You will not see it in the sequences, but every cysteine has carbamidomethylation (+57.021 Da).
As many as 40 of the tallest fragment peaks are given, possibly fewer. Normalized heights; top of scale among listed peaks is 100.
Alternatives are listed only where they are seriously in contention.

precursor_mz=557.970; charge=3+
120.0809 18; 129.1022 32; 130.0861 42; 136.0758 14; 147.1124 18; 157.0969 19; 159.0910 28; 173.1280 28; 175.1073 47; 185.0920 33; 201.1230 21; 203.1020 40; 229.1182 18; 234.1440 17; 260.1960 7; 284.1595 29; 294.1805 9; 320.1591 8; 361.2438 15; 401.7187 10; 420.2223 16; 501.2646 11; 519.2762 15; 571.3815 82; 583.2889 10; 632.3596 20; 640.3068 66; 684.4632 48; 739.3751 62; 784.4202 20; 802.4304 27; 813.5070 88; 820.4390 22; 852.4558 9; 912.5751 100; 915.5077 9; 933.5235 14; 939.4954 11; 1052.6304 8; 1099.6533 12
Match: KSTTTITSIVGYWSK
Certainty: 0.99
Theoretical neutral mass: 1670.8879 Da
Matched intensity: 42%
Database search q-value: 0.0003
Source protein: Hypothetical lipoprotein (Fjoh_0405, A5FMX3)
Organism: Flavobacterium johnsoniae
Precursor neutral mass: 1670.888 Da
Annotated peaks: 129.1022: y1-18, 130.0861: y1-17, 136.0758: immonium Y, 147.1124: y1, 159.0910: immonium W, 234.1440: y2, 320.1591: VGY internal, 401.7187: b8-18^2+, 420.2223: y3, 501.2646: b5-18, 519.2762: b5, 583.2889: y4, 632.3596: b6, 640.3068: y5, 739.3751: y6, 802.4304: b8-18, 820.4390: b8, 852.4558: y7, 915.5077: b9-18, 933.5235: b9, 939.4954: y8

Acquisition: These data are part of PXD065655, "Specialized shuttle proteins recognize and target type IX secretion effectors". Sample origin: Flavobacterium johnsoniae. Sample conditions: strain: CJ1827 (streptomycin-resistant derivative of ATCC 17061); material: cell lysate; medium: Casitone Yeast Extract (CYE); extract: anti-GFP co-immunoprecipitation after DSSO cross-linking. Proteolysis: trypsin. Source instrument: Q Exactive Plus. Fragment m/z values are singly charged equivalents where a charge could be assigned, and as recorded otherwise.